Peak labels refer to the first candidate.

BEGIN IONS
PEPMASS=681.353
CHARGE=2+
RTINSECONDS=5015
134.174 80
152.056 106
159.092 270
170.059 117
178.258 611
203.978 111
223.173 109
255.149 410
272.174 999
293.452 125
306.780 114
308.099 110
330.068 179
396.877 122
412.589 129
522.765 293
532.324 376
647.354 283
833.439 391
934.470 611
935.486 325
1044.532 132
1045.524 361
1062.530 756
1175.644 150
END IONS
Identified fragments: 272.174 = y2 +PR, 532.324 = y4 +FL, 647.354 = y5 +D, 833.439 = y6 +W, 934.470 = y7 +T, 1062.530 = y8 +Q, 1175.644 = y9 +L, 255.149 = y2-NH3, 1044.532 = y8-H2O, 1045.524 = y8-NH3, 522.765 = y8-H2O^2+, 159.092 = imm(W)
Match: WLQTWDFLPR
Probability correct: 0.99
Monoisotopic mass: 1360.6928 Da; Bonds covered: 7 of 9; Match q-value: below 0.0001; Taxon: Mus musculus; Residues the ladder does not order: F7-L8, P9-R10

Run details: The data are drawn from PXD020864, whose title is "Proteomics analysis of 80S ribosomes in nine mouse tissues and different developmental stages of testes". organism=Mus musculus. Sample conditions: material: kidney; time: adult; extract: 80S ribosome (monosome) proteins. Enzyme: trypsin. The instrument in this experiment was Orbitrap Fusion Lumos; ions were fragmented by HCD.